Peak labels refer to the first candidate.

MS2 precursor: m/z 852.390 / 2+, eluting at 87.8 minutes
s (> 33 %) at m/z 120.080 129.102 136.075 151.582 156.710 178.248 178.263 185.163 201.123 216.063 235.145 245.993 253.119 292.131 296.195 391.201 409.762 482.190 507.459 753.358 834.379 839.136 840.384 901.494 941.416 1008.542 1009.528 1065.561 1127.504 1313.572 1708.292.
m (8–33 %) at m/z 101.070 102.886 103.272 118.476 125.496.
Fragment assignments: 840.384 y7+; 941.416 y8+; 1127.504 y9+; 1313.572 y10+; 391.201 b3+; 129.102 y1-H2O+; 235.145 a2+; 101.070 immonium Q; 136.075 immonium Y
Peptide matches:
1. VYQWWTTQDM[+15.9949]TTK, probability 0.90
Intensity explained: 30%; Backbone bonds with an ion: 4 of 12; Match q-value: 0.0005; Observed mass: 1702.765 Da; Order not shown by the fragments: V1-Q3, T7-K13

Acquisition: The sample: organism: Saccharomyces cerevisiae. Proteins were digested with trypsin. Frag. method: HCD.